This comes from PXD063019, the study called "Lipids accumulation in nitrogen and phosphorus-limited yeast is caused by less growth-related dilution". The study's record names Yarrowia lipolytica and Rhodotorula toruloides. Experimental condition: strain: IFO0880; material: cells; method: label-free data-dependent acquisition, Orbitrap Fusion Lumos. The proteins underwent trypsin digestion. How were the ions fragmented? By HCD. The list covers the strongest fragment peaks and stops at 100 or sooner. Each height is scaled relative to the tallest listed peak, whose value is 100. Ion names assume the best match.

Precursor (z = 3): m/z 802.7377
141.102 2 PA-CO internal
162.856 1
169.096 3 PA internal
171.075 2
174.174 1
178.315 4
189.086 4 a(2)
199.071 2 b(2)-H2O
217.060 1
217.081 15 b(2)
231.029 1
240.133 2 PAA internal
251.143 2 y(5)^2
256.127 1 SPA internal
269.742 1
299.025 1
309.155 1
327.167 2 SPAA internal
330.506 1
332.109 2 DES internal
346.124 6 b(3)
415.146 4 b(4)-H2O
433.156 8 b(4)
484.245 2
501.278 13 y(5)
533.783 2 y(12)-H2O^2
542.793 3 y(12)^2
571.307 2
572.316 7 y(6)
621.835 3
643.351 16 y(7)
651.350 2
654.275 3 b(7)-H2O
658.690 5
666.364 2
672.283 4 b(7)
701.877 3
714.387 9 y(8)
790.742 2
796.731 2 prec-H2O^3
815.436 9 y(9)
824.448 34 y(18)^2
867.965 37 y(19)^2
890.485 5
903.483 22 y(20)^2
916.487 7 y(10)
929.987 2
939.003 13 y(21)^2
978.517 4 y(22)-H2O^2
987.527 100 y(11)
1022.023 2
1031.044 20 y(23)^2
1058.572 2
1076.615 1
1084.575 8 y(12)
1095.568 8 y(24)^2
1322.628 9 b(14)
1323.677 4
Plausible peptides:
1. TDESPAASPARPAAPATTAAAPASAR, very high
Modified residues: none
Precursor mass error: -0.9 ppm
Cleavages seen: 15 of 25
Protein match: Proteophosphoglycan ppg4 (FGENESH: predicted gene_12.99, A0A0K3CM82)
Residues: 217-242
Order taken from the database: T1-D2, P9-A14, P22-R26